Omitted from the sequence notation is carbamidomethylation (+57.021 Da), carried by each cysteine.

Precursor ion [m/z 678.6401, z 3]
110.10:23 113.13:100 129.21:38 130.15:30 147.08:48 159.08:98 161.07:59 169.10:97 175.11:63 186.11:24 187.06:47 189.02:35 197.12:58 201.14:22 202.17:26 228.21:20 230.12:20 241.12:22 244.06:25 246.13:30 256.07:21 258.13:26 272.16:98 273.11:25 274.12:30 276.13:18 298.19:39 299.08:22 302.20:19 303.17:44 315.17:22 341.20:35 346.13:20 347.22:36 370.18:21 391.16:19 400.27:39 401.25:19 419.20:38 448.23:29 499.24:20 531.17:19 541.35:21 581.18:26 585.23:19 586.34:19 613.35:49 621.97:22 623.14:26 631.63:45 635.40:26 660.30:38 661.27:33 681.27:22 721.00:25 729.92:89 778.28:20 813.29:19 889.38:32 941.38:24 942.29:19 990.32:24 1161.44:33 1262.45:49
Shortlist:
- GMGESNPVTGNTCDN[Deamidated]VKPR | 0.60
- GMGESNPVTGN[Deamidated]TCDNVKPR | 0.15
Same sequence; the site is what is uncertain.
Neutral mass: 2032.898 Da
Fragment ions (best match):
ion	m/z
a2	161.07
y1	175.11
b2	189.02
b3	246.13
y2	272.16
y3	400.27
y4	499.24
y10++	581.18
y11++	631.63
y12++	681.27
y13-H2O++	721.00
y13++	729.92
y7	889.38
y8	990.32
y10	1161.44
y11	1262.45

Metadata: Sample: Salmonella phage SPN3US. Experimental condition: material: cells; medium: M9CA medium with glucose. Peptides were produced with trypsin as the protease. Instrument of acquisition: Orbitrap Fusion Lumos. Low-resolution MS/MS; allow 0.5 m/z on fragment masses.